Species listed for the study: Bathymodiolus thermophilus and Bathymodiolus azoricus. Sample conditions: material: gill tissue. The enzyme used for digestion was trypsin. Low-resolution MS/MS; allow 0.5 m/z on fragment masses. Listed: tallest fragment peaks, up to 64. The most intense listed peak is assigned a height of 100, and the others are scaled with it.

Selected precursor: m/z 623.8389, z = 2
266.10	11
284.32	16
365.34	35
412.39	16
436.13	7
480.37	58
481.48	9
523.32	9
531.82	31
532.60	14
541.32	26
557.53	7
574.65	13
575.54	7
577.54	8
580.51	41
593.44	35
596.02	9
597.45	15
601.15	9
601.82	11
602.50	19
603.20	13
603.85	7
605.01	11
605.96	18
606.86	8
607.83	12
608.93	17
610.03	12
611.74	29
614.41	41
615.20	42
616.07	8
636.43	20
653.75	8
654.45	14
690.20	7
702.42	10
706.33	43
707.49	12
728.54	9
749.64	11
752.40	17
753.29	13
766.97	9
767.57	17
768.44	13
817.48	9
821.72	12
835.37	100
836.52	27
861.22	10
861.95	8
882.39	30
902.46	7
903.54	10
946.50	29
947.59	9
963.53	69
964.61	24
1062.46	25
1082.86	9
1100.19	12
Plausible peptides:
1. SPVQELIDFAK (high, 99%)
PTMs: none
Molecular formula: C57H91N13O18
Precursor error: +2.2 ppm
Bonds covered: 8 of 10
Precursor neutral mass: 1245.663 Da
Residues the ladder does not order: F9-K11
Interpreted peaks:
266.10	b3-H2O
284.32	b3
365.34	y3
412.39	b4
480.37	y4
481.48	y4 M+1
523.32	b5-H2O
531.82	y9++
541.32	b5
580.51	y10++
593.44	y5
615.20	precursor-H2O++
636.43	b6-H2O
654.45	b6
706.33	y6
707.49	y6 M+1
749.64	b7-H2O
767.57	b7
817.48	y7-H2O
835.37	y7
836.52	y7 M+1
882.39	b8
963.53	y8
964.61	y8 M+1